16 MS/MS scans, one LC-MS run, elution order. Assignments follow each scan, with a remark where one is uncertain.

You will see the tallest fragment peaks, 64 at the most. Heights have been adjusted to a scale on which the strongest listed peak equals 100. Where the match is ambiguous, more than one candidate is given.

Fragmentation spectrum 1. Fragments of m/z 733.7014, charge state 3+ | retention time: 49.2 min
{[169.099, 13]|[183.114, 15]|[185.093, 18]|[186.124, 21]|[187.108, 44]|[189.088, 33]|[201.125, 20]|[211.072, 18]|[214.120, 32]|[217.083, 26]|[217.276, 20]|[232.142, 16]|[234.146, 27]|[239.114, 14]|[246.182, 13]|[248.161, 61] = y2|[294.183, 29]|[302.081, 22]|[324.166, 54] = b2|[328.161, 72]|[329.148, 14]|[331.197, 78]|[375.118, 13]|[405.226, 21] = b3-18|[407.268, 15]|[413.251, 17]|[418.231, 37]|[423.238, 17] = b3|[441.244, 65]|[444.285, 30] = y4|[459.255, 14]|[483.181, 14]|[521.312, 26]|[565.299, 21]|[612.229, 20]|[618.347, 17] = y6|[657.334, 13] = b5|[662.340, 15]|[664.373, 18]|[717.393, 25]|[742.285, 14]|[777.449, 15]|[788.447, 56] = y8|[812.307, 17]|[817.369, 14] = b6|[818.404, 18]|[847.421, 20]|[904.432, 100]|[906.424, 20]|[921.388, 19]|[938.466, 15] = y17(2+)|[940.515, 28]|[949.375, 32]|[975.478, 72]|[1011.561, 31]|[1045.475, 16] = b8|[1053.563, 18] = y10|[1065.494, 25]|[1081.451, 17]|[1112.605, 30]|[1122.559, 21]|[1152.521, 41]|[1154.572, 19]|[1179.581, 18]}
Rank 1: HK[+58.0055]VYAC[+57.0215]EVTHQGLSSPVTK
Chance of being right: 0.75
Other possibilities: another sequence or form (prob. 0.25)

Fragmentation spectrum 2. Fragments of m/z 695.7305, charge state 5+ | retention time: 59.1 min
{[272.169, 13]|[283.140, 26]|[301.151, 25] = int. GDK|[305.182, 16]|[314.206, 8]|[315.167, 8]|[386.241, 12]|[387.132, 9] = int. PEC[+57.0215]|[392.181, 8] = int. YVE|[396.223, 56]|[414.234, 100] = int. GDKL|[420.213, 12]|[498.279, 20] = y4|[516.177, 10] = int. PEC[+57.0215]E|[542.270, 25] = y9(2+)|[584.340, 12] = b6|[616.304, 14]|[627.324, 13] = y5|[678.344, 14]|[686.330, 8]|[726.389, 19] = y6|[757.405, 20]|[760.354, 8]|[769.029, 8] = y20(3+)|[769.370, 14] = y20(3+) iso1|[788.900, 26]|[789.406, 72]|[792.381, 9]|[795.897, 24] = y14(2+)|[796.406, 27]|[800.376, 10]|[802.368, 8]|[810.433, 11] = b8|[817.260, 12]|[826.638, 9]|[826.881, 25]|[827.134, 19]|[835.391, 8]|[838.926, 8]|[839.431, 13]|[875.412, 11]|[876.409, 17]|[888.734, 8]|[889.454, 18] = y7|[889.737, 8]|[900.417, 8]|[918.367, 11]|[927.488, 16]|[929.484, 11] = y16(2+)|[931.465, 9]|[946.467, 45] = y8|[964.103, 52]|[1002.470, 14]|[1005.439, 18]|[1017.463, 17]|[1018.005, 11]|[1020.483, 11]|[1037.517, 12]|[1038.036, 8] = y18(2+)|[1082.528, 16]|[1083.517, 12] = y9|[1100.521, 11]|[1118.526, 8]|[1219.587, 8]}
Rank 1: AVGDKLPEC[+57.0215]EADDGC[+57.0215]PK[+42.0470]PPEIAHGYVEHSVR
Chance of being right: 0.35
Other possibilities: another sequence or form (prob. 0.65)

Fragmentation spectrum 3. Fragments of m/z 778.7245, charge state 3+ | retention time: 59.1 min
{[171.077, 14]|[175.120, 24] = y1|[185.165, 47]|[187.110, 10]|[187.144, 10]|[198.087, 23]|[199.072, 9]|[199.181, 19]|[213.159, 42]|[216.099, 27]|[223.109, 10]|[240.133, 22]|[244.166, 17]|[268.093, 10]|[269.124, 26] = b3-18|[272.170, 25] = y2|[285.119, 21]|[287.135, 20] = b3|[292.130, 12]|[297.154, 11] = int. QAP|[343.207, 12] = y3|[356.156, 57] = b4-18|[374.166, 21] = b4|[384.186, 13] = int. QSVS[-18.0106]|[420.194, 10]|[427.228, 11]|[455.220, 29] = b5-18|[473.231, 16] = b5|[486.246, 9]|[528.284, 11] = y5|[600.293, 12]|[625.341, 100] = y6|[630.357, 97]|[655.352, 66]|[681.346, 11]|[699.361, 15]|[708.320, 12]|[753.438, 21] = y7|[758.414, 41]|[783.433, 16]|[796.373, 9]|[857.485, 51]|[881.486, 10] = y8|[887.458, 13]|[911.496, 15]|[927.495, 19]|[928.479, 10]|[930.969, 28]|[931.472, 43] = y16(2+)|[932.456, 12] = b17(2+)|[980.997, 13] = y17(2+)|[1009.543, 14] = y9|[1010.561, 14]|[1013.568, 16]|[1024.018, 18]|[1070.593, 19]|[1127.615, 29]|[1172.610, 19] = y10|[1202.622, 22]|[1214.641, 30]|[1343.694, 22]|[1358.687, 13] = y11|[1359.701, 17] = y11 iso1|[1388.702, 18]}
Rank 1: ASQSVS[-18.0106]SYLAWYQQKPGQAPR
Chance of being right: 0.45
Other possibilities: ASQSVSS[-18.0106]YLAWYQQKPGQAPR (prob. 0.45); another sequence or form (prob. 0.10)
The doubt is over which residue is modified.

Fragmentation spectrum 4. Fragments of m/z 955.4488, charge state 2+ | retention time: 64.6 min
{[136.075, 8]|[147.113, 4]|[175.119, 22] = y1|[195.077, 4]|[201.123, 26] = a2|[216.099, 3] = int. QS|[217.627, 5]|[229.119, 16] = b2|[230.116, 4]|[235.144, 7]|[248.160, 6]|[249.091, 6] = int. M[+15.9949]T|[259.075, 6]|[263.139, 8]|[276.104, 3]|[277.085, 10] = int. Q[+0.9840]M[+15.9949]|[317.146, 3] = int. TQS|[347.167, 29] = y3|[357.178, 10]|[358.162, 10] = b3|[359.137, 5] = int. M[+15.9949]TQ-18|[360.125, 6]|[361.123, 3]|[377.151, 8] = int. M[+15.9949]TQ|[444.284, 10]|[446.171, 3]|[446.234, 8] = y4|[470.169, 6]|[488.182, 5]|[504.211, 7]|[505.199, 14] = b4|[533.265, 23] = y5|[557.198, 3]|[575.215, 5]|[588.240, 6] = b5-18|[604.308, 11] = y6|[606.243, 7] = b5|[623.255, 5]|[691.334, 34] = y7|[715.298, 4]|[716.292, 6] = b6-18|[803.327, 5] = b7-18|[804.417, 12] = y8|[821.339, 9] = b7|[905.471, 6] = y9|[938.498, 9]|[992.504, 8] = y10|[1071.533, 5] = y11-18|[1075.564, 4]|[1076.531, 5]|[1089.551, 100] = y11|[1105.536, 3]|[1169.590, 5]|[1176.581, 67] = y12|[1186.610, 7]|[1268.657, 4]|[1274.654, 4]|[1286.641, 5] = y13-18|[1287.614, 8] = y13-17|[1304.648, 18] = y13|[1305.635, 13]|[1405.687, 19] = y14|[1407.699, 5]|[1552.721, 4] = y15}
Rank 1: DIQ[+0.9840]M[+15.9949]TQSPSTLSASVGDR
Chance of being right: 0.98

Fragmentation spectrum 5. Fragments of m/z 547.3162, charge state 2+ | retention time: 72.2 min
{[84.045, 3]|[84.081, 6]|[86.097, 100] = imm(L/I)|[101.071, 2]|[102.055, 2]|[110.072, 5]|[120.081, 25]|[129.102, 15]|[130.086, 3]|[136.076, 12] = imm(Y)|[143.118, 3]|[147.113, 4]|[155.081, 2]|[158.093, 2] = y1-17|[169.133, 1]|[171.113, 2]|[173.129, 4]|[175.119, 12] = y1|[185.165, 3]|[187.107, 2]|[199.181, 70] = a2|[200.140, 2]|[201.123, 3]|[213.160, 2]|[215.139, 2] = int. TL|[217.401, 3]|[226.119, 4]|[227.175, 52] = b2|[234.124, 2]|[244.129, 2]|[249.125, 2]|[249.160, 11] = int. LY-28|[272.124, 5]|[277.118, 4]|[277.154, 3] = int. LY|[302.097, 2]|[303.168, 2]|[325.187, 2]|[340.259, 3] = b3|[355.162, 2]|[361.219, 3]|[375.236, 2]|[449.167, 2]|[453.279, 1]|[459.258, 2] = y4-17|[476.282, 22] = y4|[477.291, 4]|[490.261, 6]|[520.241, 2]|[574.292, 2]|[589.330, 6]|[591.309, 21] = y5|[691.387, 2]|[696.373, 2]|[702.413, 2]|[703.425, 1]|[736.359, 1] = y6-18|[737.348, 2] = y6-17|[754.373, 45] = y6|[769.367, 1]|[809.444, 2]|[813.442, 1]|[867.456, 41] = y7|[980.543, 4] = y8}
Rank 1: ILLYS[+27.9949]STLR
Chance of being right: 0.90

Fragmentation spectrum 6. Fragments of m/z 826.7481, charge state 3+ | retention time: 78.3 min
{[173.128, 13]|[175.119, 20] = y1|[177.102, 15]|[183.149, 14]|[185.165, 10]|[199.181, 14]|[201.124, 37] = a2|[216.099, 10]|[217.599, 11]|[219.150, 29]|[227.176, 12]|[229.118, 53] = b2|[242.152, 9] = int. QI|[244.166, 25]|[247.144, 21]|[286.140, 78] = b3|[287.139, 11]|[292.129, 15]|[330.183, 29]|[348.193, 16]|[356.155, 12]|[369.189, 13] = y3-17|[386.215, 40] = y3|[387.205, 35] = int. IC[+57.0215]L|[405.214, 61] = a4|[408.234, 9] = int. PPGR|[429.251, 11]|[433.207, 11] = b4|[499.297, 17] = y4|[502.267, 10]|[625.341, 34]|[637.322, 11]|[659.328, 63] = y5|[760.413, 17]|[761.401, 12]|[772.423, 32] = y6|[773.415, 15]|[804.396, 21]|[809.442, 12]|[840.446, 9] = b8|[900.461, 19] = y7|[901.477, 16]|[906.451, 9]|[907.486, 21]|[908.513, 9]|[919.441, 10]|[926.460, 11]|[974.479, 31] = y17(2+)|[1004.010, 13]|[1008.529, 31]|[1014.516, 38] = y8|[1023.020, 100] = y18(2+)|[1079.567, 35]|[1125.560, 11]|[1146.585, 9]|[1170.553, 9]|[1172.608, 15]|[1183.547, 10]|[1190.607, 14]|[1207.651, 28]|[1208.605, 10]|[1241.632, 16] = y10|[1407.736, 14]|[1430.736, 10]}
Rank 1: LDGFPPGRPSPDNLNQIC[+57.0215]LPNR isolated at M+1
Chance of being right: 0.90

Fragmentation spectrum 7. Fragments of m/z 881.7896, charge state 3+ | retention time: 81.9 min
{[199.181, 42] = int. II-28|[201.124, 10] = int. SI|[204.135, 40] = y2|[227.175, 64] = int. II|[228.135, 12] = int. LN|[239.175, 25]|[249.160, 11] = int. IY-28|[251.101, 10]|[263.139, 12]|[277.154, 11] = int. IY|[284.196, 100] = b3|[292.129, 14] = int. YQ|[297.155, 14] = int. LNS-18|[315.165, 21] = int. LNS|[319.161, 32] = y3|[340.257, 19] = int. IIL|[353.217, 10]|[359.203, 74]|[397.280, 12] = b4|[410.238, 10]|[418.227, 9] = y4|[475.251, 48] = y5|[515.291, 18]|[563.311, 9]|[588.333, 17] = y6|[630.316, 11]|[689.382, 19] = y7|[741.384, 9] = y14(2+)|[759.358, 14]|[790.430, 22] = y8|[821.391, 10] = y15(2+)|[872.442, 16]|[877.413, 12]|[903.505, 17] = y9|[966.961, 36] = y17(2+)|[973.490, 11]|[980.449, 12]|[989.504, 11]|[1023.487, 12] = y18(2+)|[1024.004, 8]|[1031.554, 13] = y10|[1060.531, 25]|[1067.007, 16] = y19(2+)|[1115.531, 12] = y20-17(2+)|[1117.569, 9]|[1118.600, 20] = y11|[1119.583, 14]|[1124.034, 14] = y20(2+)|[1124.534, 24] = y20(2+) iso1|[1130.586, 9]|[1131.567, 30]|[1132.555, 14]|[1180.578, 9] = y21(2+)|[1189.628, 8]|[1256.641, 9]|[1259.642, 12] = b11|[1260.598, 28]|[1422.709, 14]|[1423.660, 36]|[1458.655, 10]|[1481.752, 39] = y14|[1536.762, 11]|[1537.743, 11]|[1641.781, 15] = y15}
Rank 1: GIILNSIYQC[+57.0215]PEHSQLTTLGVDGK
Chance of being right: 0.99

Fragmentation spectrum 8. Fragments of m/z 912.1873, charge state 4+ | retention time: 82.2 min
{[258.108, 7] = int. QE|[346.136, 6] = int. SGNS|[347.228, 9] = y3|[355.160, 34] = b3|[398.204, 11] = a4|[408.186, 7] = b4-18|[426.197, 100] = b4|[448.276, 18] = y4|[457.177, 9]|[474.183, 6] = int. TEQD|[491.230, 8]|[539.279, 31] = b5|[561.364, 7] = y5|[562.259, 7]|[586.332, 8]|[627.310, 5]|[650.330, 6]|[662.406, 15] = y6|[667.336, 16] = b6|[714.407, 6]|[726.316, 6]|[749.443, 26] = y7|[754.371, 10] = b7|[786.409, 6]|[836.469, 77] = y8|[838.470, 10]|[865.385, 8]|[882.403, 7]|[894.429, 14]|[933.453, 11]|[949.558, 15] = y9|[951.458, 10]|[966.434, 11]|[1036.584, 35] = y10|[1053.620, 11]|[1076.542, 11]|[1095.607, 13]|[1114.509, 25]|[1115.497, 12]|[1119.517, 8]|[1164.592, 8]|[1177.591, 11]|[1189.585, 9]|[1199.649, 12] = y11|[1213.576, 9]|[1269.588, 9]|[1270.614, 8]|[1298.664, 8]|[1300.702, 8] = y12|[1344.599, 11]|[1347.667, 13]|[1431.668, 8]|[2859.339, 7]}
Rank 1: [+26.0157]-VDNALQSGNSQESVTEQDSKDSTYSLSSTLTLSK
Chance of being right: 0.40
Other possibilities: another sequence or form (prob. 0.60)

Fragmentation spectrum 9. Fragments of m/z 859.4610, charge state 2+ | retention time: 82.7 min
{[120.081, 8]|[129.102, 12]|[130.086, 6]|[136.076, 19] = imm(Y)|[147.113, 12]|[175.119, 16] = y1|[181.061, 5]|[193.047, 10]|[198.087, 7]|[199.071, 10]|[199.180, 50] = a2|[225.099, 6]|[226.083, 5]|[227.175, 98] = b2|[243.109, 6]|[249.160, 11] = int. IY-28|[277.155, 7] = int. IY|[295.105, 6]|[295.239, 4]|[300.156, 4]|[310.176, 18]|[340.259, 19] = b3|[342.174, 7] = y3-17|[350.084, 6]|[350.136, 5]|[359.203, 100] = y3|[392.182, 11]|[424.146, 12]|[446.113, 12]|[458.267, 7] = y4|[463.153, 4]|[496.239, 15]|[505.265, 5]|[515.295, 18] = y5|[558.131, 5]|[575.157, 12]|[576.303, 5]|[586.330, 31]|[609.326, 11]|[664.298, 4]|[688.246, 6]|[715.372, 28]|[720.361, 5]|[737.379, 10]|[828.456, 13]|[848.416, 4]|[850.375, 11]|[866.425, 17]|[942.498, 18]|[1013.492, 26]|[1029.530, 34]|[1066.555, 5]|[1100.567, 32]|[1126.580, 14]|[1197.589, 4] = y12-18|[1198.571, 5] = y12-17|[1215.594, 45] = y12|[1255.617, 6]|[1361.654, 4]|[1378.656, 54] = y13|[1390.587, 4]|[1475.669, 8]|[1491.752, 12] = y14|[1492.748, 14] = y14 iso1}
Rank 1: LLIYGASNLE[+14.0157]DGVPSR
Chance of being right: 0.25
Other possibilities: LLIYGASNLED[+14.0157]GVPSR (prob. 0.10); another sequence or form (prob. 0.65)
The doubt is over which residue is modified.

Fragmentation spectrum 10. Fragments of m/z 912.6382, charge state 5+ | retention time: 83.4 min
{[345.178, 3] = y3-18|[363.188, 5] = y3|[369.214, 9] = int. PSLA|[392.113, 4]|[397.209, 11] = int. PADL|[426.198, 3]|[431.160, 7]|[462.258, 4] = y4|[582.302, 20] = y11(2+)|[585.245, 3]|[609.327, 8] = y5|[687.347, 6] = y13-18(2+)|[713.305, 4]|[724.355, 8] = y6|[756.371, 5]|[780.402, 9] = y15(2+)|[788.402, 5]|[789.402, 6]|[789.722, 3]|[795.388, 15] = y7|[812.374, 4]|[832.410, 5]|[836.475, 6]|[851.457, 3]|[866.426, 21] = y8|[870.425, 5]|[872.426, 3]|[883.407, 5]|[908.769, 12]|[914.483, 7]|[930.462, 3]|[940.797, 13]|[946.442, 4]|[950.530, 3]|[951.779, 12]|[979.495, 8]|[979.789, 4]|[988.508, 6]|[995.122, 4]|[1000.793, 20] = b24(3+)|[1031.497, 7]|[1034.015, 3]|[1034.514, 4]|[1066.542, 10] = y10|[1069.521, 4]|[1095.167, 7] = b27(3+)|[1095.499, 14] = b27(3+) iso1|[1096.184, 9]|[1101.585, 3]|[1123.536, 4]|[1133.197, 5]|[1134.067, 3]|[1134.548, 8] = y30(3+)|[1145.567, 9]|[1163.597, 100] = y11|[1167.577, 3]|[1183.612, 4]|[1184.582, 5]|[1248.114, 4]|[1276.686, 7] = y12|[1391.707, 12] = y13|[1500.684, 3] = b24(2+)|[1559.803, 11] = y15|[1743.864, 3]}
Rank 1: LKEC[+57.0215]C[+57.0215]EKPLLEK[+57.0215]SHC[+57.0215]IAEVENDEMPADLPSLAADFVESK
Chance of being right: 0.05
Other possibilities: LKEC[+57.0215]C[+57.0215]EKPLLEKSH[+57.0215]C[+57.0215]IAEVENDEMPADLPSLAADFVESK (prob. 0.05); LK[+57.0215]EC[+57.0215]C[+57.0215]EKPLLEKSHC[+57.0215]IAEVENDEMPADLPSLAADFVESK (prob. 0.05); LKEC[+57.0215]C[+57.0215]EK[+57.0215]PLLEKSHC[+57.0215]IAEVENDEMPADLPSLAADFVESK (prob. 0.05); another sequence or form (prob. 0.80)
The doubt is over which residue is modified.

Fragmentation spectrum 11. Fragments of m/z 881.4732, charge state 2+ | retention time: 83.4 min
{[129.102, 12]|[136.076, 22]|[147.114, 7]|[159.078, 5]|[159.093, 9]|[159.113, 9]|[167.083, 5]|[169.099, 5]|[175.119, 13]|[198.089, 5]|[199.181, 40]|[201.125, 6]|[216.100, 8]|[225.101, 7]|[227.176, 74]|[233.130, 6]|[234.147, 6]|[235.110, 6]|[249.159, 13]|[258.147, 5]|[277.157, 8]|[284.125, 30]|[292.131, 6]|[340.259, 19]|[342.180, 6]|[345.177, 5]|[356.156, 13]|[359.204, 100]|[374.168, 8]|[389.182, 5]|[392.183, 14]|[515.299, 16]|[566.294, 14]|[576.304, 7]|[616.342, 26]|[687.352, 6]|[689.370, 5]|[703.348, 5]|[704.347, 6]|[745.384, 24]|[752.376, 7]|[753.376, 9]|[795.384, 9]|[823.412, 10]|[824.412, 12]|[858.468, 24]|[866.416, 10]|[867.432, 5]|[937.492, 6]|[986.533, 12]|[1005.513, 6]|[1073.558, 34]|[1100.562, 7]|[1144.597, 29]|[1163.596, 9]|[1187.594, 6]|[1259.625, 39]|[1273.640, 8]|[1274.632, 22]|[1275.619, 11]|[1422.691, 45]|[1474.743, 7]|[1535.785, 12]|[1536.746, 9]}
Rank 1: unassigned

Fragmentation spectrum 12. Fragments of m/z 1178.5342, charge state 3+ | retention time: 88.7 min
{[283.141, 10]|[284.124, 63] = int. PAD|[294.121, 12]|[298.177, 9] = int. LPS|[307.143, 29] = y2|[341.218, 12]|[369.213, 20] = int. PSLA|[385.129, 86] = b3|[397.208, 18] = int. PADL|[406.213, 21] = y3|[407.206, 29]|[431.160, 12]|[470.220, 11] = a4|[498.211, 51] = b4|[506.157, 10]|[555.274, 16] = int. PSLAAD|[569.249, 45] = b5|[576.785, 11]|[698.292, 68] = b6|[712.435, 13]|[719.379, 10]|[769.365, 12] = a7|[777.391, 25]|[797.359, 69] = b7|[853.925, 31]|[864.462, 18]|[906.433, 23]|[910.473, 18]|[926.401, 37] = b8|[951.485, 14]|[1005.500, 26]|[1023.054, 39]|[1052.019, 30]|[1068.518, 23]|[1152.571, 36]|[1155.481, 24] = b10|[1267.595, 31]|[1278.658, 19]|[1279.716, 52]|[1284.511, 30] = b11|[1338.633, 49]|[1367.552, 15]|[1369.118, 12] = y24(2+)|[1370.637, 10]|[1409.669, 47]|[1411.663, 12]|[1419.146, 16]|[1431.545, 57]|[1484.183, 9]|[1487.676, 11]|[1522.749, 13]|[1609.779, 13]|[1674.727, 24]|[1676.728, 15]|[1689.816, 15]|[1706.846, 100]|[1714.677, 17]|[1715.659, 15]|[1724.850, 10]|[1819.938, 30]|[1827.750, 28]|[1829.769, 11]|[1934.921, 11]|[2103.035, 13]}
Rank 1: SHC[+57.0215]IAEVENDEMPADLPSLAADFVESK[+57.0215]DVC[+57.0215]K
Chance of being right: 0.25
Other possibilities: SHC[+57.0215]IAEVENDEM[+57.0215]PADLPSLAADFVESKDVC[+57.0215]K (prob. 0.05); another sequence or form (prob. 0.70)
The doubt is over which residue is modified.

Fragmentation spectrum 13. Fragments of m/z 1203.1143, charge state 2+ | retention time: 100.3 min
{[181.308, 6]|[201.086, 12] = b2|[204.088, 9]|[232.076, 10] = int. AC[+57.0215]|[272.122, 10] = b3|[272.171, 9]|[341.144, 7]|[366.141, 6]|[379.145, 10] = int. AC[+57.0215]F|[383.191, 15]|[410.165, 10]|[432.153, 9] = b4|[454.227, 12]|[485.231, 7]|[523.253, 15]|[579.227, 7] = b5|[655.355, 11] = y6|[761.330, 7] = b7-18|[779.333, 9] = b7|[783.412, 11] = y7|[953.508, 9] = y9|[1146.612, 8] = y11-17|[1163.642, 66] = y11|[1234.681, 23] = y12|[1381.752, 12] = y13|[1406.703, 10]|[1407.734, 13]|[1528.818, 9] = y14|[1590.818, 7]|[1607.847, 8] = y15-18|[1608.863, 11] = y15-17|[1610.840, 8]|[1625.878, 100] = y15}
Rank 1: AEAC[+57.0215]FSLPFFAPLGLQGSINHK isolated at M+1
Chance of being right: 0.99

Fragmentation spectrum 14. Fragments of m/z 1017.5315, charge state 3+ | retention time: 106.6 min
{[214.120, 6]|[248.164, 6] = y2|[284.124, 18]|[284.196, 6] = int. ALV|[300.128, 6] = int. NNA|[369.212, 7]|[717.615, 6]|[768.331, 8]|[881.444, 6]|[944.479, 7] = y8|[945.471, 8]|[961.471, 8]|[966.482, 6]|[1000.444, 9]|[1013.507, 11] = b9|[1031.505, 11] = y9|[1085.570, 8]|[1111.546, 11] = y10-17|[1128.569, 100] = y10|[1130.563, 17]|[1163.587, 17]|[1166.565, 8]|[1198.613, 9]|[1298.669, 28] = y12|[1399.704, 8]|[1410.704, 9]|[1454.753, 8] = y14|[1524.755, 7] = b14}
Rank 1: DKVGEQGLWALVNNAGVGLPSGPNEWLTK isolated at M+1
Chance of being right: 0.90

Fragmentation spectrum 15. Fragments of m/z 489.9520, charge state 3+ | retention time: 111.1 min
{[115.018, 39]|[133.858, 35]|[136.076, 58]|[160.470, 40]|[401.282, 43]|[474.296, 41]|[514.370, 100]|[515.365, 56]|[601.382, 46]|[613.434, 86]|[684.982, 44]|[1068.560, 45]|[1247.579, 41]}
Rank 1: unassigned

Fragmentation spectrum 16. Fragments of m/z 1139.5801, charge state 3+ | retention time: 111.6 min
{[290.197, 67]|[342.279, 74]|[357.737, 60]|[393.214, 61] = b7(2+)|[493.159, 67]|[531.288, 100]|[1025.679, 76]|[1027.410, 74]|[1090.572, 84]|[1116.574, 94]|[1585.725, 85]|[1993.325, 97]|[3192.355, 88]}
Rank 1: GTGLHRYVWLVYEQDRPLKC[+57.0215]DEPILSN[+0.9840]R isolated at M+1
Chance of being right: 0.15
Other possibilities: GTGLHRYVWLVYEQ[+0.9840]DRPLKC[+57.0215]DEPILSNR isolated at M+1 (prob. 0.10); GTGLHRYVWLVYEQDRPLKC[+57.0215]DEPILSNR isolated at M+2 (prob. 0.05); another sequence or form (prob. 0.70)
Either deamidation, or the instrument picked a heavier isotope.

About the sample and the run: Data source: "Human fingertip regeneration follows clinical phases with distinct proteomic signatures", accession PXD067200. The sample was taken from Homo sapiens. Human fingertip amputations were treated with a silicone finger cap with a reservoir from which wound fluid was collected at regular intervals during regeneration. Wound fluid proteomes were profiled by gel-based LC-MS/MS to characterize four clinically defined regeneration phases (coagulation, hypergranulation, proliferation, epithelialization). Each wound fluid sample was separated on a gel and cut into several regions that were measured separately. Conditions of this sample: material: wound fluid; clinical group: fingertip amputation wound; treatment: silicone finger cap. Protease used: trypsin. Data acquired on Q Exactive HF.